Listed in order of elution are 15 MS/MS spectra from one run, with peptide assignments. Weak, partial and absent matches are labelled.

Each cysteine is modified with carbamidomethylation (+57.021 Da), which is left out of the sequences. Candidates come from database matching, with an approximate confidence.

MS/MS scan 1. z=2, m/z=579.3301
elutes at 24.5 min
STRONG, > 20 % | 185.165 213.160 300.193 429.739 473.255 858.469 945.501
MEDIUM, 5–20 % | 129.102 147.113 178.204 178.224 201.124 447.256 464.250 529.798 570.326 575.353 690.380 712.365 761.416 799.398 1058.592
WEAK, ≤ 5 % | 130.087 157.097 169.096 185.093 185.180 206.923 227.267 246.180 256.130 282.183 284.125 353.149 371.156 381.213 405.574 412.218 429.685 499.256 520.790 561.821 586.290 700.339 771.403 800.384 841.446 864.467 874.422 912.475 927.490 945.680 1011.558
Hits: {"VLSPADKSNVK": 0.99}
PTMs: none | Backbone bonds with an ion: 9 of 10
Explained peaks: 129.102 (y1-H2O+), 130.087 (y1-NH3+), 147.113 (y1+), 157.097 (int. SP-CO), 169.096 (int. PA), 185.093 (int. SP), 185.165 (a2+), 201.124 (int. LS), 213.160 (b2+), 246.180 (y2+), 256.130 (int. SPA), 282.183 (b3-H2O+), 284.125 (int. PAD), 300.193 (b3+), 371.156 (int. SPAD), 381.213 (y7++), 412.218 (int. PADK), 429.739 (y8++), 447.256 (y4+), 464.250 (y9-H2O++), 473.255 (y9++), 499.256 (int. PADKS), 520.790 (y10-H2O++), 529.798 (y10++), 570.326 (prec-H2O++), 575.353 (y5+), 690.380 (y6+), 761.416 (y7+), 841.446 (y8-NH3+), 858.469 (y8+), 912.475 (b9+), 927.490 (y9-H2O+), 945.501 (y9+), 1011.558 (b10+), 1058.592 (y10+)

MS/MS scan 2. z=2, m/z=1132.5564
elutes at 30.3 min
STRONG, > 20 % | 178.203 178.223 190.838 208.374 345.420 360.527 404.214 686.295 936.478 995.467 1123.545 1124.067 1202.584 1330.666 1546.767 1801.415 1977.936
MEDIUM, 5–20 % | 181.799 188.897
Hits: {"CTTNKLSEKHEGSFLQGAEK": 0.90}
PTMs: only the fixed ones | Backbone bonds with an ion: 5 of 19
Explained peaks: 404.214 (y4+), 936.478 (y9+), 1123.545 (prec-H2O++), 1202.584 (y11+), 1330.666 (y12+), 1546.767 (y14+)

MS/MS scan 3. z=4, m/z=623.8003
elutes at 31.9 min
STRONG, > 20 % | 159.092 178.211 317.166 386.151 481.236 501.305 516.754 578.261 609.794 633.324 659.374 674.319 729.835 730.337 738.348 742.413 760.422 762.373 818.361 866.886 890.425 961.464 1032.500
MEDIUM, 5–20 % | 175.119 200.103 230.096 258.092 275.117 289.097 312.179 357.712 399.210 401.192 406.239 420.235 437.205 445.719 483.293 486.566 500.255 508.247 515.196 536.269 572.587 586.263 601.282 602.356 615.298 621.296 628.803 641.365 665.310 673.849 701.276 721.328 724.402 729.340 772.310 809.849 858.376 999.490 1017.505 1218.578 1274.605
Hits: {"KATTVTGTPCQEWAAQEPHSHR": 0.99}
PTMs: only the fixed ones | Backbone bonds with an ion: 17 of 21
Explained peaks: 159.092 (immonium W), 175.119 (y1+), 200.103 (int. AQ), 230.096 (int. PC-CO), 258.092 (int. PC), 289.097 (int. CQ), 312.179 (y2+), 317.166 (y5++), 386.151 (int. PCQ), 399.210 (y3+), 420.235 (b9-H2O++), 437.205 (y7-NH3++), 445.719 (y7++), 481.236 (y8++), 483.293 (b5-H2O+), 500.255 (b10-H2O++), 501.305 (b5+), 515.196 (int. PCQE), 516.754 (y9++), 536.269 (y4+), 578.261 (y14+++), 601.282 (y10-NH3++), 602.356 (b6+), 609.794 (y10++), 628.803 (b12-H2O++), 633.324 (y5+), 641.365 (b7-H2O+), 659.374 (b7+), 665.310 (y11-H2O++), 674.319 (y11++), 701.276 (int. PCQEW), 729.340 (y12-H2O++), 729.835 (y12-NH3++), 730.337 (y12-NH3++ 13C), 738.348 (y12++), 742.413 (b8-H2O+), 760.422 (b8+), 762.373 (y6+), 772.310 (int. PCQEWA), 809.849 (y13-NH3++), 818.361 (y13++), 858.376 (y14-NH3++), 866.886 (y14++), 890.425 (y7+), 961.464 (y8+), 999.490 (b10-H2O+), 1017.505 (b10+), 1032.500 (y9+), 1218.578 (y10+), 1274.605 (b12+)

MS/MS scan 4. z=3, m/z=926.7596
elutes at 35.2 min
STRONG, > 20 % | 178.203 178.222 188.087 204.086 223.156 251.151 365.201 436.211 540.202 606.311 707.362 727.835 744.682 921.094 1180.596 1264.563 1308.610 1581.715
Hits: {"HLGGPCQAGAHCSAGHSCILTVSGTSR": 0.60, "something unlisted": 0.40}
Explained peaks: 223.156 (a2+), 251.151 (b2+), 606.311 (y6+), 707.362 (y7+), 921.094 (prec-NH3+++), 1180.596 (y11+), 1264.563 (y25++)

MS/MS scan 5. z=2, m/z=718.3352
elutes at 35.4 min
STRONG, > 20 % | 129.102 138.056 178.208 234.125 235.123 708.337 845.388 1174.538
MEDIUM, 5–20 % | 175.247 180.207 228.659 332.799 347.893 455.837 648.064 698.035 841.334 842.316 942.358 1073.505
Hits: {"NFTEVHPEYGSR": 0.90}
PTMs: none | Backbone bonds with an ion: 4 of 11
Explained peaks: 234.125 (a2+), 708.337 (y6+), 845.388 (y7+), 1073.505 (y9+), 1174.538 (b10+)

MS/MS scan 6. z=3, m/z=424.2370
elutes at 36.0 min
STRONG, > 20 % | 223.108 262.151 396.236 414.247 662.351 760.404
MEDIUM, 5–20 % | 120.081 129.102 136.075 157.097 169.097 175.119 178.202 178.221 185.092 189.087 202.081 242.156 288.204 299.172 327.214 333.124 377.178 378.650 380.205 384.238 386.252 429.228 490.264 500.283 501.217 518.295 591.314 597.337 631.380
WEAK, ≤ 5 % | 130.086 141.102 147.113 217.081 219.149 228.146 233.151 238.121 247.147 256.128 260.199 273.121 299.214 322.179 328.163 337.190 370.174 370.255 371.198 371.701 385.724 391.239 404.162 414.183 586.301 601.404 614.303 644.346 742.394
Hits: {"RAVSPPASNMLK": 0.99}
PTMs: none | Backbone bonds with an ion: 7 of 11
Explained peaks: 129.102 (y1-H2O+), 130.086 (y1-NH3+), 141.102 (int. PA-CO), 147.113 (y1+), 157.097 (int. SP-CO), 169.097 (int. PA), 185.092 (int. SP), 202.081 (int. SN), 228.146 (b2+), 238.121 (int. PAS-H2O), 247.147 (b5-H2O++), 256.128 (int. PAS), 260.199 (y2+), 273.121 (int. ASN), 327.214 (b3+), 333.124 (int. SNM), 370.174 (int. PASN), 371.701 (y7-H2O++), 386.252 (a4+), 391.239 (y3+), 396.236 (b4-H2O+), 404.162 (int. ASNM), 414.247 (b4+), 429.228 (y8++), 501.217 (int. PASNM), 614.303 (int. PASNML), 742.394 (y7-H2O+), 760.404 (y7+)

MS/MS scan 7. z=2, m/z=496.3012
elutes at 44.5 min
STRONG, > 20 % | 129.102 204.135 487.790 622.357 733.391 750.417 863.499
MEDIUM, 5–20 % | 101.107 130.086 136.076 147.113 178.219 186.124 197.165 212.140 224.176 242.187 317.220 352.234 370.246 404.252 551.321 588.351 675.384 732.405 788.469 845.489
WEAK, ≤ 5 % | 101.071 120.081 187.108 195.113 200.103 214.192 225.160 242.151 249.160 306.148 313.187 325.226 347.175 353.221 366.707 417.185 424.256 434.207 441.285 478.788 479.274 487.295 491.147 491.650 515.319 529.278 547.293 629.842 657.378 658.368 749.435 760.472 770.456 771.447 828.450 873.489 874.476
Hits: {"KLQAFSLGK": 0.99}
PTMs: none | Backbone bonds with an ion: 8 of 8
Explained peaks: 101.071 (immonium Q), 101.107 (a1+), 120.081 (immonium F), 129.102 (y1-H2O+), 130.086 (y1-NH3+), 147.113 (y1+), 186.124 (y2-H2O+), 187.108 (y2-NH3+), 200.103 (int. QA), 204.135 (y2+), 212.140 (b4-H2O++), 214.192 (a2+), 224.176 (b2-H2O+), 225.160 (b2-NH3+), 242.151 (int. LQ), 242.187 (b2+), 306.148 (int. AFS), 313.187 (int. LQA), 317.220 (y3+), 347.175 (int. QAF), 352.234 (b3-H2O+), 353.221 (b3-NH3+), 366.707 (y7-H2O++), 370.246 (b3+), 404.252 (y4+), 424.256 (b4-NH3+), 434.207 (int. QAFS), 441.285 (b4+), 487.295 (prec-H2O++), 487.790 (prec-NH3++), 551.321 (y5+), 588.351 (b5+), 622.357 (y6+), 657.378 (b6-H2O+), 675.384 (b6+), 732.405 (y7-H2O+), 733.391 (y7-NH3+), 750.417 (y7+), 760.472 (a7+), 770.456 (b7-H2O+), 771.447 (b7-NH3+), 788.469 (b7+), 845.489 (b8+), 863.499 (y8+)

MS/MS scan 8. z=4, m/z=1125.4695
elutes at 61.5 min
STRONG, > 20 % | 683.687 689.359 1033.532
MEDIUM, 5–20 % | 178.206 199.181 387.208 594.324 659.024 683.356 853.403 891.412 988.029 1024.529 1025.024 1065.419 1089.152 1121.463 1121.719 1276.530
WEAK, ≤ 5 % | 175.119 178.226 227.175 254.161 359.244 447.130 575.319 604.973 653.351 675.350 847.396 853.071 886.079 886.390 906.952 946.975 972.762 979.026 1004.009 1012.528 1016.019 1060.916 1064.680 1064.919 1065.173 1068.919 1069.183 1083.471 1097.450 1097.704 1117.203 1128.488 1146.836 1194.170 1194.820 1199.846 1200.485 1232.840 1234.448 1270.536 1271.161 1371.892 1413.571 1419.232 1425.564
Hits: {"LLCNGDNDCGDFSDEDDCESDPRPPCRDRVVEESELAR": 0.90}
PTMs: only the fixed ones | Backbone bonds with an ion: 13 of 37
Explained peaks: 175.119 (y1+), 199.181 (a2+), 227.175 (b2+), 254.161 (int. PR), 359.244 (y3+), 387.208 (b3+), 447.130 (int. CNGD), 575.319 (y5+), 594.324 (y10++), 604.973 (y15+++), 689.359 (y17+++), 853.071 (y21+++), 853.403 (y21+++ 13C), 891.412 (y22+++), 906.952 (y15++), 972.762 (y24+++), 1024.529 (y17-H2O++), 1025.024 (y17-NH3++), 1033.532 (y17++), 1089.152 (y27+++), 1199.846 (y30+++), 1234.448 (b11+)

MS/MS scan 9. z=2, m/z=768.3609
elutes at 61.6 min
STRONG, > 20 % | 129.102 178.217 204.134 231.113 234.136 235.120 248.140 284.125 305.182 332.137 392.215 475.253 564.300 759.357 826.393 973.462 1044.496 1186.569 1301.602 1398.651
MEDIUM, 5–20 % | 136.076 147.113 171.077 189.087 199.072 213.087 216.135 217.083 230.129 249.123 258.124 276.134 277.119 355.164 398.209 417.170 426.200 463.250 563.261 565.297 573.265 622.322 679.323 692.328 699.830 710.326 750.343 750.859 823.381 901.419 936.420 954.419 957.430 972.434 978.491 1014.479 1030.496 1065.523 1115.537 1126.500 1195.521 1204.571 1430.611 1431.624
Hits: {"HPDAAAFFDTASTGK": 0.99}
PTMs: none | Backbone bonds with an ion: 14 of 14
Explained peaks: 129.102 (y1-H2O+), 147.113 (y1+), 171.077 (int. ST-H2O), 189.087 (int. ST), 199.072 (int. DT-H2O), 204.134 (y2+), 213.087 (int. PD), 217.083 (int. DT), 235.120 (b2+), 284.125 (int. PDA), 305.182 (y3+), 332.137 (b3-H2O+), 355.164 (int. PDAA), 392.215 (y4+), 426.200 (int. PDAAA), 463.250 (y5+), 563.261 (b6+), 564.300 (y6+), 573.265 (int. PDAAAF), 679.323 (y7+), 699.830 (y14++), 710.326 (b7+), 759.357 (prec-H2O++), 826.393 (y8+), 954.419 (b9-H2O+), 972.434 (b9+), 973.462 (y9+), 1044.496 (y10+), 1115.537 (y11+), 1126.500 (b11-H2O+), 1186.569 (y12+), 1301.602 (y13+), 1398.651 (y14+)
Another precursor seems to contribute: EFASEAESMGSESGTFTNTKETSSHHSGVAEFPSSGK, 5+, precursor 767.74. Ions: 277.119 (b2+), 475.253 (y5+), 622.322 (y6+), 978.491 (y10+), 1065.523 (y11+)

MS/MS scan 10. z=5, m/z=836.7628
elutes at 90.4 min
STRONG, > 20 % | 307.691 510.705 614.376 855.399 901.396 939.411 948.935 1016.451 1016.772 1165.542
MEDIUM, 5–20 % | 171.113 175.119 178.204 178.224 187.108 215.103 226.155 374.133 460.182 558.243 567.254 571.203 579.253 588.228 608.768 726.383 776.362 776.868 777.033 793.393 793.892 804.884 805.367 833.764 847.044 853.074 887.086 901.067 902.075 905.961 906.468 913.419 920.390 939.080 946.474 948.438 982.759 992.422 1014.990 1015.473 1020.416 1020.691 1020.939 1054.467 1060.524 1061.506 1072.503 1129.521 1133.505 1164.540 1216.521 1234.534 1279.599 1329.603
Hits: {"TPENHPNDDLTMNYCRNPDADTGPWCFTMDPSVRR": 0.90}
PTMs: only the fixed ones | Backbone bonds with an ion: 13 of 34
Explained peaks: 171.113 (a2+), 175.119 (y1+), 187.108 (int. SV), 307.691 (y5++), 510.705 (b9++), 558.243 (b10-H2O++), 567.254 (b10++), 579.253 (b5+), 608.768 (b11-H2O++), 614.376 (y5+), 776.362 (y12++), 776.868 (y12++ 13C), 804.884 (y13++), 855.399 (y14++), 901.067 (y22+++), 901.396 (y22+++ 13C), 939.080 (y23+++), 939.411 (y16-H2O++), 948.438 (y16++), 948.935 (y16++ 13C), 982.759 (y24+++), 1016.451 (y25+++), 1020.416 (b9+), 1054.467 (y18++), 1133.505 (b10+), 1216.521 (b11-H2O+), 1234.534 (b11+)

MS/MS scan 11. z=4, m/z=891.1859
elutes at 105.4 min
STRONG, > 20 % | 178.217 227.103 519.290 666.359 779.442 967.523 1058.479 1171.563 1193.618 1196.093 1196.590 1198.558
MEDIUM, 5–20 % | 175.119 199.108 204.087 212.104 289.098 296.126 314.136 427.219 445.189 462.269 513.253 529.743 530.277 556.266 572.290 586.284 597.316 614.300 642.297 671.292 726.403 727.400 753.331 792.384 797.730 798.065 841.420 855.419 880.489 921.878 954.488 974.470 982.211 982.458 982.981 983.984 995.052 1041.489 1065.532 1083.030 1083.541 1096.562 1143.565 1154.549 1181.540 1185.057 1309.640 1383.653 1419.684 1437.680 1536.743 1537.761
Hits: {"LKCQPVDCGIPESIENGKVEDPESTLFGSVTR": 0.99}
PTMs: only the fixed ones | Backbone bonds with an ion: 18 of 31
Explained peaks: 175.119 (y1+), 199.108 (int. PE-CO), 227.103 (int. PE), 289.098 (int. CQ), 296.126 (int. PES-H2O), 314.136 (int. PES), 427.219 (int. IPES), 462.269 (y4+), 513.253 (b4-NH3+), 519.290 (y5+), 529.743 (b9++), 530.277 (b4+), 556.266 (int. PESIE), 586.284 (b10++), 597.316 (y11++), 642.297 (int. PVDCGI), 666.359 (y6+), 726.403 (b6+), 779.442 (y7+), 797.730 (y22+++), 798.065 (y22+++ 13C), 841.420 (b7+), 880.489 (y8+), 967.523 (y9+), 974.470 (y18-NH3++), 982.981 (y18++), 1058.479 (b9+), 1083.030 (y20++), 1096.562 (y10+), 1143.565 (a10+), 1154.549 (b10-NH3+), 1171.563 (b10+), 1185.057 (b21++), 1193.618 (y11+), 1196.093 (y22++), 1196.590 (y22++ 13C), 1419.684 (y13-H2O+), 1437.680 (y13+), 1536.743 (y14+)

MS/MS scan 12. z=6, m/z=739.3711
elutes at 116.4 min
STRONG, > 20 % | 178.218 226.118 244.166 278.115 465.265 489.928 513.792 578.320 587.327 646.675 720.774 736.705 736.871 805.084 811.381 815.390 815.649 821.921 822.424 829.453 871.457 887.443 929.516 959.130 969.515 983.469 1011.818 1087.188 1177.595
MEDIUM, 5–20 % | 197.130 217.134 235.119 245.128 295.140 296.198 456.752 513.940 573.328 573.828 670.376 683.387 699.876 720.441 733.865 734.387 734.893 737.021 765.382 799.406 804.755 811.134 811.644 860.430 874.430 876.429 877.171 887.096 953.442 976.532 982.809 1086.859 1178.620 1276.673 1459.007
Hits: {"HPLKPDIQPFPQSASESCPGKFKSEFSQVSNFFTHSLPK": 0.90}
PTMs: only the fixed ones | Backbone bonds with an ion: 15 of 38
Explained peaks: 235.119 (b2+), 244.166 (y2+), 456.752 (b8-NH3++), 465.265 (b8++), 513.792 (b9++), 578.320 (b10-H2O++), 587.327 (b10++), 670.376 (b6-H2O+), 699.876 (b12++), 734.387 (b13-H2O++), 734.893 (b13-NH3++), 804.755 (y21+++), 805.084 (y21+++ 13C), 822.424 (b15++), 829.453 (y7+), 887.096 (y23+++), 929.516 (b8+), 959.130 (y25+++), 976.532 (y8+), 982.809 (y26+++), 1011.818 (y27+++), 1086.859 (y29+++), 1087.188 (y29+++ 13C), 1177.595 (y10+), 1276.673 (y11+)

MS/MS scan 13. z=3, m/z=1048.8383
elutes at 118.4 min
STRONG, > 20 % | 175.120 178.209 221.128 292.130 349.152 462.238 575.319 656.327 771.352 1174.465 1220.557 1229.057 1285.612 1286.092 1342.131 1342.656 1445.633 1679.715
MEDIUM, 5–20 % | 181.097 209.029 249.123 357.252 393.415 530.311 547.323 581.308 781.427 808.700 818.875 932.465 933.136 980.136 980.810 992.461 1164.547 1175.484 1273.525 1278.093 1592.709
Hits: {"LGYQLIEGNQVLHSFTAVCQDDGTWHR": 0.90}
PTMs: only the fixed ones | Backbone bonds with an ion: 12 of 26
Explained peaks: 175.120 (y1+), 221.128 (int. FT-CO), 249.123 (int. FT), 292.130 (int. YQ), 349.152 (int. GYQ), 462.238 (b4+), 547.323 (a5+), 575.319 (b5+), 656.327 (y5+), 771.352 (y6+), 1164.547 (y20++), 1174.465 (y9+), 1220.557 (y21-NH3++), 1229.057 (y21++), 1273.525 (y10+), 1285.612 (y22++), 1342.131 (y23++), 1445.633 (y12+), 1592.709 (y13+), 1679.715 (y14+)

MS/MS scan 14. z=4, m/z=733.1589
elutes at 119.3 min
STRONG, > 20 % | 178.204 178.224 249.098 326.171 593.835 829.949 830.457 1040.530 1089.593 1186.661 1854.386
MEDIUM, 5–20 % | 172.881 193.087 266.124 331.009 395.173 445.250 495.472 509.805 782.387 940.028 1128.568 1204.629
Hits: {"QHLPLIKMNPVPDLFPPNFKSQLQK": 0.60, "something unlisted": 0.40}
Explained peaks: 249.098 (b2-NH3+), 266.124 (b2+), 326.171 (int. PDL), 445.250 (y11+++), 593.835 (y10++), 829.949 (y14++), 830.457 (y14++ 13C), 1089.593 (y9+), 1186.661 (y10+)

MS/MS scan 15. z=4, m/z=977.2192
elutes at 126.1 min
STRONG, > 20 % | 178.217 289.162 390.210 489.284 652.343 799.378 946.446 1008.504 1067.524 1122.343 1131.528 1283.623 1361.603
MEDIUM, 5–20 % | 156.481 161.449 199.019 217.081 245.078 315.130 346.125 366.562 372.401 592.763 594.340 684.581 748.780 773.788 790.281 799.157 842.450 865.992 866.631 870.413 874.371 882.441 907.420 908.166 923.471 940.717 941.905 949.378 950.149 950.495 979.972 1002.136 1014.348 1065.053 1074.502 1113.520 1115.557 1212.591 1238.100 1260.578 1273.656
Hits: {"NAEENKAIQDVAKDTAFLGITDEATEGQFM(+15.99)YVTGGR": 0.90}
PTMs: oxidation on M30 | Backbone bonds with an ion: 16 of 35
Explained peaks: 217.081 (int. DT), 245.078 (int. DE), 289.162 (y3+), 315.130 (b3+), 346.125 (int. TDE), 390.210 (y4+), 489.284 (y5+), 652.343 (y6+), 799.378 (y7+), 946.446 (y8+), 1008.504 (b19++), 1065.053 (b20++), 1067.524 (y10-CH4SO+), 1074.502 (y9+), 1113.520 (b10+), 1131.528 (y10+), 1212.591 (b11+), 1260.578 (y11+), 1283.623 (b12+), 1361.603 (y12+)

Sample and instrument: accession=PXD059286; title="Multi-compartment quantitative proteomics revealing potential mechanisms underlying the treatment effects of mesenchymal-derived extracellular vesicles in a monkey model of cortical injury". The sample was prepared from Macaca mulatta. Aged female rhesus monkeys received a cortical injury to the hand area of primary motor cortex and were given intravenous vehicle (PBS) or mesenchymal stromal cell-derived extracellular vesicles; brain tissue, CSF and plasma proteomes were profiled over time. These runs are depleted plasma collected 14 days after injury, before the second infusion, from six monkeys. High Select depletion of abundant plasma proteins, detergent-cocktail extraction, precipitation and on-pellet trypsin digestion (SEPOD); nano-LC on 65 cm CSH C18 column, 180 min gradient, Orbitrap Fusion Lumos DDA, 240k MS1, HCD MS2 in Orbitrap. Sample conditions: material: depleted plasma; health: cortical injury of primary motor cortex; time: 14 days after injury (before second infusion). Peptides were generated by digestion with trypsin. Peptides were fragmented with HCD and the spectra were recorded on Orbitrap Fusion Lumos.